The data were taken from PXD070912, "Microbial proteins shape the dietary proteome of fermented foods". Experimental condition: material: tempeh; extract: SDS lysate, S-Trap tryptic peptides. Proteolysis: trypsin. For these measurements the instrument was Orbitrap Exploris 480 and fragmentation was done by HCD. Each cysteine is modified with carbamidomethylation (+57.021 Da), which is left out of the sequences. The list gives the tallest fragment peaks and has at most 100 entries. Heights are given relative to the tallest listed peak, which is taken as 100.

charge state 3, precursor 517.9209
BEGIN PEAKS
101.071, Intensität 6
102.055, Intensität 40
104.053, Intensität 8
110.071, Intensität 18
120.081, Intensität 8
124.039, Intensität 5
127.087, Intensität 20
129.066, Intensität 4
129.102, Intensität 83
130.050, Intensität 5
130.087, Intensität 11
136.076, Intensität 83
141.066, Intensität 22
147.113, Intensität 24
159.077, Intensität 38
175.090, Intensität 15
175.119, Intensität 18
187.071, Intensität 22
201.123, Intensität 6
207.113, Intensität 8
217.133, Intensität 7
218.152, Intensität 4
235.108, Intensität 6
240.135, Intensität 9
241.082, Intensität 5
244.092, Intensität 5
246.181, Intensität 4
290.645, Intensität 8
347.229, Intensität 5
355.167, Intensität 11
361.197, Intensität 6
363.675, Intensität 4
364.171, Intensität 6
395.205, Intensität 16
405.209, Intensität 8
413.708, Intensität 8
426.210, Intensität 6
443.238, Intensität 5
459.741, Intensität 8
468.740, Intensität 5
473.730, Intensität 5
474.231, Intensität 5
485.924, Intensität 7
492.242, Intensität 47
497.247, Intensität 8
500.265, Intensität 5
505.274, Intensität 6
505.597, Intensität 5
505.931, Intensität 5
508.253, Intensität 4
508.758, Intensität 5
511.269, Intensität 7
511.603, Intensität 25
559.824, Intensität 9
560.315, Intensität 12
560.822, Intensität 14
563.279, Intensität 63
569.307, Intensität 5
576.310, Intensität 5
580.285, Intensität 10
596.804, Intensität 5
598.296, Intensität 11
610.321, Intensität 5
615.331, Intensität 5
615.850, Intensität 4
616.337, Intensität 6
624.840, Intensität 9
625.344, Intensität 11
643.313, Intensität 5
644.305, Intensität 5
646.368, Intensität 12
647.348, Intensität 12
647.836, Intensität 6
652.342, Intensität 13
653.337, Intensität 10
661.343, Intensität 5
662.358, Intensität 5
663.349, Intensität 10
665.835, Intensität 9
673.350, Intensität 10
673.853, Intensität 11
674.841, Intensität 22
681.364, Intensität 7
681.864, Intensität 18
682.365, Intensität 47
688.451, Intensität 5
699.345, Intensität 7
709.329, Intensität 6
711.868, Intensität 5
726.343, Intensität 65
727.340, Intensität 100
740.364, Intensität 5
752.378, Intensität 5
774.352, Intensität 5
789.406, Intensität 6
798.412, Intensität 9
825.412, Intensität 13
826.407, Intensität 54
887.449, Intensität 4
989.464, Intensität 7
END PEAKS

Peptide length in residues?
Length: 14 residues.

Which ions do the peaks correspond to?
- 175.119: y1 +R
- 405.209: y3 +TE
- 492.242: y4 +S
- 563.279: y5 +A
- 726.343: y6 +Y
- 363.675: y6++
- 825.412: y7 +V
- 426.210: b4
- 497.247: b5 +A
- 598.296: b6 +T
- 727.340: b7 +E
- 364.171: b7++
- 826.407: b8 +V
- 413.708: b8++
- 989.464: b9 +Y
- 474.231: y4-H2O
- 580.285: b6-H2O
- 290.645: b6-H2O++
- 709.329: b7-H2O
- 355.167: b7-H2O++
- 699.345: a7
- 798.412: a8
- 244.092: int. GDA
- 102.055: imm E
- 136.076: imm Y

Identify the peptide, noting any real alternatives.
RPGDATEVYASTER (confidence 0.99)